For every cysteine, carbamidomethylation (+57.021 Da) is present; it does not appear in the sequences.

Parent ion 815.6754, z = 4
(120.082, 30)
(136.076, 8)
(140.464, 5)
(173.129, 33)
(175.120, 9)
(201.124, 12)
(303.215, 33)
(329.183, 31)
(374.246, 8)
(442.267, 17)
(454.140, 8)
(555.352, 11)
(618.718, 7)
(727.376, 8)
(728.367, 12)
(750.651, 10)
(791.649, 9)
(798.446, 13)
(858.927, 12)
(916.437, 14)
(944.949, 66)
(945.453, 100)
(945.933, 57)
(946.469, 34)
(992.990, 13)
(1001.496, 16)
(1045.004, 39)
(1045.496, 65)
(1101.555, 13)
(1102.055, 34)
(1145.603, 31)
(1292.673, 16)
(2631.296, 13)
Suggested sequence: TVQILGADFILSLGDNFYFTGVQDINDKR
Posterior probability: 0.99
Not ruled out: n/a
PTMs: none; From protein: Tartrate-resistant acid phosphatase type 5 (ACP5, P13686); Residues: 57-85; Measured neutral mass: 3258.672 Da
Labelled peaks: 120.082 imm F | 136.076 imm Y | 173.129 a2 | 175.120 y1 | 201.124 b2 | 303.215 y2 | 329.183 b3 | 374.246 internal FIL | 442.267 b4 | 555.352 b5 | 728.367 y12^2+ | 798.446 b8 | 858.927 y14^2+ | 916.437 y15^2+ | 944.949 y16^2+ | 945.453 y16^2+ isotope | 992.990 y17-NH3^2+ | 1001.496 y17^2+ | 1045.004 y18^2+ | 1045.496 y18^2+ isotope | 1101.555 y19^2+ | 1145.603 y10 | 1292.673 y11 | 2631.296 y23-NH3

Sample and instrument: Sample source (organism): Homo sapiens. Enzyme used for proteolysis: trypsin. For these spectra the fragmentation method was HCD.